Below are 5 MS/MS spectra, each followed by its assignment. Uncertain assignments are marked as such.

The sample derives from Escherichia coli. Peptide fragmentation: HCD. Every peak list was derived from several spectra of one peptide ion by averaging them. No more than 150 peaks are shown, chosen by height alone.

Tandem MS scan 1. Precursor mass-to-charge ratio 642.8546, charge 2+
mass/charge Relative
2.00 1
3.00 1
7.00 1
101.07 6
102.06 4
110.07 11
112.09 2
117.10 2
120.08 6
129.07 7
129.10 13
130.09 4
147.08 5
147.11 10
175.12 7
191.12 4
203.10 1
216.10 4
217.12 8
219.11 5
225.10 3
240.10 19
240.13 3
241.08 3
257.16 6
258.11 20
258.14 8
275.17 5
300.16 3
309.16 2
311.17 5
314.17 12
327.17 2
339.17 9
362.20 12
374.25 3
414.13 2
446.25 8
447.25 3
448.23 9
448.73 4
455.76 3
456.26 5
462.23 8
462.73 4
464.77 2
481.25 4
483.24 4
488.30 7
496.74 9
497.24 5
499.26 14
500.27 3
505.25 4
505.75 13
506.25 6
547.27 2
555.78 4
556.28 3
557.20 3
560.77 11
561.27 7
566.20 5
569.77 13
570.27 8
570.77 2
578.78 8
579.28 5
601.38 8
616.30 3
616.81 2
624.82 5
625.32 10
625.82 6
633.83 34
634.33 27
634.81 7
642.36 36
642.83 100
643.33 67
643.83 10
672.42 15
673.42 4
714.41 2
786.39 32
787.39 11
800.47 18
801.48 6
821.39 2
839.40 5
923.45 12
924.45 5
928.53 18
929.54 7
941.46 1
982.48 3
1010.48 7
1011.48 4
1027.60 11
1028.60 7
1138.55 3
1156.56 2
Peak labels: 101.07 (imm. Q), 102.06 (a1), 112.09 (imm. R-NH3), 129.10 (y1-H2O), 130.09 (y1-NH3), 147.11 (y1), 240.10 (b2-H2O), 241.08 (b2-NH3), 258.11 (b2), 339.17 (b3-H2O), 374.25 (y3), 456.26 (y8-NH3 2+), 464.77 (y8 2+), 488.30 (y4), 601.38 (y5), 672.42 (y6), 673.42 (y6 iso1), 800.47 (y7), 801.48 (y7 iso1), 928.53 (y8), 929.54 (y8 iso1), 1027.60 (y9), 1028.60 (y9 iso1)
Best candidate: EQVQQALNARK
Confidence: firm, 99%

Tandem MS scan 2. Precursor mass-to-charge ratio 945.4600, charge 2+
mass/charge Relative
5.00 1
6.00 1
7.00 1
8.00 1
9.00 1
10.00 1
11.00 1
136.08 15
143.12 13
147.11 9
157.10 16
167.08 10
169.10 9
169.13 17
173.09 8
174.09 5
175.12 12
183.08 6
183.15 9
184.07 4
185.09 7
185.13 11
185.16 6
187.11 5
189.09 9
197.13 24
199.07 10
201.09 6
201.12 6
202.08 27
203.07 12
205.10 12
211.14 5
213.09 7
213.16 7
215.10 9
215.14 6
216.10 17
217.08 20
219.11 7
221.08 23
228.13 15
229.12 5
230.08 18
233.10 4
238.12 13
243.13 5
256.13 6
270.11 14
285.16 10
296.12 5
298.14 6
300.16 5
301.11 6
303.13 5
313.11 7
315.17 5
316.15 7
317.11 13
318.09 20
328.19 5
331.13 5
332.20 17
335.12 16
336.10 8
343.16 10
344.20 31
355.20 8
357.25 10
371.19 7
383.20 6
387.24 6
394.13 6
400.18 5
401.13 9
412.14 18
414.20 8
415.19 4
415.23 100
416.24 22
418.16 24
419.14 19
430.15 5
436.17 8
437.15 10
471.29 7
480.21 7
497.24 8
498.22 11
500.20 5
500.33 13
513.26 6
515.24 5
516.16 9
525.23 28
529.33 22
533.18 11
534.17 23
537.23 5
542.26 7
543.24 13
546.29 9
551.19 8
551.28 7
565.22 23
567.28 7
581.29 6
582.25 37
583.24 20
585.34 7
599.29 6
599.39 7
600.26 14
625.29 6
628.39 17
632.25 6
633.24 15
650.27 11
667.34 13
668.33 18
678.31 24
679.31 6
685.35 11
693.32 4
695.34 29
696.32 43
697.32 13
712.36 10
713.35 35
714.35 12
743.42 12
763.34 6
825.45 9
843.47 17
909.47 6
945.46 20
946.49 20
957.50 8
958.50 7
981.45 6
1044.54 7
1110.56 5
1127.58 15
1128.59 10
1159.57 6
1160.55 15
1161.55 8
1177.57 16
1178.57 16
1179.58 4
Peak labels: 173.09 (a2), 183.08 (b2-H2O), 201.09 (b2), 203.07 (y2-H2O), 221.08 (y2), 298.14 (VDT-H2O internal), 301.11 (ANN[Deamidated] internal), 303.13 (TNS internal), 313.11 (DTN-H2O internal), 316.15 (VDT internal), 317.11 (y3-H2O), 318.09 (y3-NH3), 328.19 (IVD internal), 331.13 (DTN internal), 332.20 (FAI internal), 335.12 (y3), 343.16 (NN[Deamidated]L internal), 344.20 (PVF internal), 400.18 (NN[Deamidated]LG internal), 412.14 (b4-H2O), 414.20 (ANN[Deamidated]L internal), 415.23 (PVFA internal), 416.24 (PVFA internal iso1), 418.16 (y4-H2O), 419.14 (y4-NH3), 430.15 (b4), 436.17 (y4), 515.24 (a5), 525.23 (b5-H2O), 533.18 (y5-H2O), 534.17 (y5-NH3), 543.24 (b5), 551.19 (y5), 582.25 (b6-H2O), 583.24 (b6-NH3), 600.26 (b6), 632.25 (y6-H2O), 633.24 (y6-NH3), 650.27 (y6), 685.35 (a7), 695.34 (b7-H2O), 696.32 (b7-NH3), 697.32 (b7-NH3 iso1), 713.35 (b7), 714.35 (b7 iso1), 763.34 (y7), 909.47 (b9), 945.46 (prec 2+), 981.45 (y9), 1127.58 (b11), 1128.59 (b11 iso1), 1159.57 (y11-H2O), 1160.55 (y11-NH3), 1161.55 (y11-NH3 iso1), 1177.57 (y11), 1178.57 (y11 iso1), 1179.58 (y11 iso2)
Best candidate: EANN[Deamidated]LGIPVFAIVDTNSD
Confidence: tentative, 50%
Runners-up: EAN[Deamidated]NLGIPVFAIVDTNSD (tentative, 50%)
The fragments leave the site open.

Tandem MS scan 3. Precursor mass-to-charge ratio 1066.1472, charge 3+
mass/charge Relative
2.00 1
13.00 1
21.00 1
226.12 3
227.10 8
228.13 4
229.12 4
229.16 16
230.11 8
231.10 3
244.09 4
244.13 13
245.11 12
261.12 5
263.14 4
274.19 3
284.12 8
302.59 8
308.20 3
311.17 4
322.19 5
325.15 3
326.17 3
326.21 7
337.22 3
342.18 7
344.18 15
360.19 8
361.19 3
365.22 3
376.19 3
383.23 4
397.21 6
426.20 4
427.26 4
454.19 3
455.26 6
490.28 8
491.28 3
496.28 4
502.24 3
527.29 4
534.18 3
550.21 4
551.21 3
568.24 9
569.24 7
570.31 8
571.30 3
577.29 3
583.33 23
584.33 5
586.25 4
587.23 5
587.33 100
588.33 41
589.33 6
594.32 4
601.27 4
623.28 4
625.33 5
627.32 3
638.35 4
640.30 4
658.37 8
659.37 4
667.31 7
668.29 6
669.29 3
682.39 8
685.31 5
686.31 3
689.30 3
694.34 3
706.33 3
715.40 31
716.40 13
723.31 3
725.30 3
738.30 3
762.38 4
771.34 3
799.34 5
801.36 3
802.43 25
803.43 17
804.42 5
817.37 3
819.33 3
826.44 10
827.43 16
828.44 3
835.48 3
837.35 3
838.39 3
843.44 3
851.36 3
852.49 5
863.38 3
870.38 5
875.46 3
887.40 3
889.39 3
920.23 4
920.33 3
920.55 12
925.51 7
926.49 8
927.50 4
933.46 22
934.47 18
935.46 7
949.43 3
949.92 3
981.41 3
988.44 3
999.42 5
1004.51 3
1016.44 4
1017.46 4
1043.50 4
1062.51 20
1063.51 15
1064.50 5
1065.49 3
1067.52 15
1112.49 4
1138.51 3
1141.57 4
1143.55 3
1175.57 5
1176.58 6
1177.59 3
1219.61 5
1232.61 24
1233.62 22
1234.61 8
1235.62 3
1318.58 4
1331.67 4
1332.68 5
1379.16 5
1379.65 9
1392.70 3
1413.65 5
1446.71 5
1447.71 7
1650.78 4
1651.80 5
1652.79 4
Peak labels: 226.12 (GAP internal), 228.13 (LN internal), 229.12 (N[Deamidated]L internal), 231.10 (TE internal), 322.19 (y2), 426.20 (a4), 454.19 (b4), 490.28 (y4), 491.28 (y4 iso1), 570.31 (y5-NH3), 571.30 (y5-NH3 iso1), 587.33 (y5), 588.33 (y5 iso1), 589.33 (y5 iso2), 640.30 (a6), 658.37 (y6), 659.37 (y6 iso1), 668.29 (b6), 669.29 (b6 iso1), 715.40 (y7), 716.40 (y7 iso1), 771.34 (a7), 799.34 (b7), 802.43 (y8), 803.43 (y8 iso1), 804.42 (y8 iso2), 870.38 (b8), 933.46 (y9), 934.47 (y9 iso1), 935.46 (y9 iso2), 981.41 (b9-H2O), 999.42 (b9), 1062.51 (y10), 1063.51 (y10 iso1), 1064.50 (y10 iso2), 1065.49 (y10 iso3), 1112.49 (b10), 1175.57 (y11), 1176.58 (y11 iso1), 1177.59 (y11 iso2), 1232.61 (y12), 1233.62 (y12 iso1), 1234.61 (y12 iso2), 1235.62 (y12 iso3), 1331.67 (y13), 1332.68 (y13 iso1), 1446.71 (y14), 1447.71 (y14 iso1), 1650.78 (y16), 1651.80 (y16 iso1), 1652.79 (y16 iso2)
Best candidate: E[Glu->pyro-Glu]N[Deamidated]LNDVMAELGM[Oxidation]TEGFDVGLEMSGAPPAFR
Confidence: tentative, 50%
Runners-up: E[Glu->pyro-Glu]NLN[Deamidated]DVMAELGM[Oxidation]TEGFDVGLEMSGAPPAFR (tentative, 50%)
The fragments leave the site open.

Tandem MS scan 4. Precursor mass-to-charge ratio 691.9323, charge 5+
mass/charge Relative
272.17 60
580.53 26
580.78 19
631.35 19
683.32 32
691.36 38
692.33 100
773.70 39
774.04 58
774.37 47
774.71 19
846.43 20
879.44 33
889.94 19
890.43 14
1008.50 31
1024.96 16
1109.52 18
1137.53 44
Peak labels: 272.17 (y2), 631.35 (y11 2+), 773.70 (y23 3+), 774.04 (y23 3+ iso1), 774.37 (y23 3+ iso2), 774.71 (y23 3+ iso3), 846.43 (y16 2+), 879.44 (b8), 889.94 (y17 2+), 1008.50 (b9), 1137.53 (b10)
Best candidate: DVRPPAGWEEPGASNNSGDNGSPKAPRPVDEPR
Confidence: tentative, 60%

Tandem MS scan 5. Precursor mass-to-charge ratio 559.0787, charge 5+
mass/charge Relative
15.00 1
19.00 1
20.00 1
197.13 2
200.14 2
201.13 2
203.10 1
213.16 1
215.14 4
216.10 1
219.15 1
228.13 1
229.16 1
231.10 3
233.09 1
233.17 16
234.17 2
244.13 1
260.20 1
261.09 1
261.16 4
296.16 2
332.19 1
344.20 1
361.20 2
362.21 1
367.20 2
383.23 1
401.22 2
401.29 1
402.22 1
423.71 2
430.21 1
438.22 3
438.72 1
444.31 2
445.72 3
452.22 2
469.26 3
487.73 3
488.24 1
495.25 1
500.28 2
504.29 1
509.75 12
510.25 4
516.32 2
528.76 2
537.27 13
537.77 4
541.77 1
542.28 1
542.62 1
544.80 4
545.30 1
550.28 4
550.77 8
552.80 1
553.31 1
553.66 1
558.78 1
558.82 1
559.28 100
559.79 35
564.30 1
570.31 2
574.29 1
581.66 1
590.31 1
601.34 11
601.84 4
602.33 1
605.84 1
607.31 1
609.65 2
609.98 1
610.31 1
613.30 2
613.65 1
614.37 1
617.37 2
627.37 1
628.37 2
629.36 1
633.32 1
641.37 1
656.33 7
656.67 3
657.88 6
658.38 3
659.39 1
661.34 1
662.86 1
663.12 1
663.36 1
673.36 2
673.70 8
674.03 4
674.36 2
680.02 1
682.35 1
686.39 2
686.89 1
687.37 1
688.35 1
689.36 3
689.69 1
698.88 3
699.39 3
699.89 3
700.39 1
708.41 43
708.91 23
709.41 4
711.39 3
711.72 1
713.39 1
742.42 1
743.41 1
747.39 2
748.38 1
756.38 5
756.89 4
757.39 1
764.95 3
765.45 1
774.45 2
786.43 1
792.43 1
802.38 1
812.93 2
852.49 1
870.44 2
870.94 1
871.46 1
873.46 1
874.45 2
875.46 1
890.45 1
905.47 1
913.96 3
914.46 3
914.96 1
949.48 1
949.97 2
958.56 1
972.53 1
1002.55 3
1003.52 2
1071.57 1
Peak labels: 215.14 (a2), 296.16 (b3-H2O), 332.19 (y3), 367.20 (b4-H2O), 469.26 (y4), 542.28 (y14 3+), 542.62 (y14 3+ iso1), 605.84 (y10 2+), 609.65 (y16 3+), 609.98 (y16 3+ iso1), 610.31 (y16 3+ iso2), 633.32 (y17 3+), 641.37 (y11 2+), 656.33 (b18 3+), 656.67 (b18 3+ iso1), 682.35 (y18 3+), 698.88 (y12 2+), 699.39 (y12 2+ iso1), 699.89 (y12 2+ iso2), 700.39 (y12 2+ iso3), 747.39 (b7), 748.38 (b7 iso1), 756.38 (y13 2+), 756.89 (y13 2+ iso1), 757.39 (y13 2+ iso2), 812.93 (y14 2+), 870.44 (y15 2+), 870.94 (y15 2+ iso1), 871.46 (y15 2+ iso2), 905.47 (y16-NH3 2+), 913.96 (y16 2+), 914.46 (y16 2+ iso1), 914.96 (y16 2+ iso2), 949.48 (y17 2+), 949.97 (y17 2+ iso1)
Best candidate: ELAAFSQFASDLDDATRKQLDHGQK
Confidence: good, 90%